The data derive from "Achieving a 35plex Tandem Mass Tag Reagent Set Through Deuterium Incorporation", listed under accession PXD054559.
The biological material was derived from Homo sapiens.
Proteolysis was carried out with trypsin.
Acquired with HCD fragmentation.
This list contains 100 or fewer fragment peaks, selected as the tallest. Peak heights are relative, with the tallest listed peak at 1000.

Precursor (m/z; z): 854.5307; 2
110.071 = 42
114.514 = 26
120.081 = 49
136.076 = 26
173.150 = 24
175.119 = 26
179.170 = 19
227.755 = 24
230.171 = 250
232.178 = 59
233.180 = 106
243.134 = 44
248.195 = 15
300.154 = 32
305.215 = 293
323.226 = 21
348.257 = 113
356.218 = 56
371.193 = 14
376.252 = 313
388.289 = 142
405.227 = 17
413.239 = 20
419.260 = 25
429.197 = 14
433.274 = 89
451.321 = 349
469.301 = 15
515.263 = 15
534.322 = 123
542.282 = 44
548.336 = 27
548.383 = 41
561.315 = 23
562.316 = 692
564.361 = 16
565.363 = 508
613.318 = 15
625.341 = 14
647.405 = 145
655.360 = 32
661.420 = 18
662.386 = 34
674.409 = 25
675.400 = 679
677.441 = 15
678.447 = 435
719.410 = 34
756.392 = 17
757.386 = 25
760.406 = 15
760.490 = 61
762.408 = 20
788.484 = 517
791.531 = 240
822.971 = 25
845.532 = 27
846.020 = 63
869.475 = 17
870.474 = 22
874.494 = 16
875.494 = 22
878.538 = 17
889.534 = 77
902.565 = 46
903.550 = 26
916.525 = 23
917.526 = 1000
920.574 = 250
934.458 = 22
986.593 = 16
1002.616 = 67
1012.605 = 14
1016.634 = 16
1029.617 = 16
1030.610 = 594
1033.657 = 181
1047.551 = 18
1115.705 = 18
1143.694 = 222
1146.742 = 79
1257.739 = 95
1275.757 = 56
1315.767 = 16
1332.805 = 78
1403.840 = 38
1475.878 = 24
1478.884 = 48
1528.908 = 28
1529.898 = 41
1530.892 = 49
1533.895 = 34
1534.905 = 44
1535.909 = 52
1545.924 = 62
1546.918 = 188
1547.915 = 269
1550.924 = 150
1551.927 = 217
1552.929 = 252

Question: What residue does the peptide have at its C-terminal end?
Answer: K, that is, lysine.

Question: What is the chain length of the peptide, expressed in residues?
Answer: Residues: 10.

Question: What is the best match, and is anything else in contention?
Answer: [TMTpro]-AGEIIEIINK[TMTpro] (prob. 99%)

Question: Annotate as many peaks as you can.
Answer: 917.53 b(6); 562.32 b(3); 675.40 b(4); 1030.61 b(7); 788.48 b(5); 565.36 y(2); 678.45 y(3); 451.32 y(1); 376.25 b(1); 305.22 cleaved tag; 920.57 y(5); 791.53 y(4); 1143.69 b(8); 1033.66 y(6); 647.41 a(4); 534.32 a(3); 348.26 a(1); 1257.74 b(9); 433.27 b(2); 1146.74 y(7); 1332.81 y(9); 889.53 a(6); 1002.62 a(7); 846.02 p-17^2+; 760.49 a(5); 356.22 internal EII; 902.57 y(5)-18; 243.13 internal EI; 300.15 internal GEI; 548.34 y(2)-17; 903.55 y(5)-17; 413.24 internal GEII; 661.42 y(3)-17; 1115.71 a(8); 1016.63 y(6)-17; 469.30 internal IIEI; 1012.61 b(7)-18

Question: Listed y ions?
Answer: y1, y2, y3, y4, y5, y6, y7 and y9.

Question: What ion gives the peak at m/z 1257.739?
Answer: The ion observed at m/z 1257.739 is b(9). It represents the first 9 residues (AGEIIEIIN), charge 1+.

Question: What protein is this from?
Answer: Nucleoside diphosphate kinase homolog 7 (NME7, Q9Y5B8), residues 106 to 115.

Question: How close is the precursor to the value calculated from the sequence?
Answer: Calculated m/z: 854.5287; error: +2.4 ppm.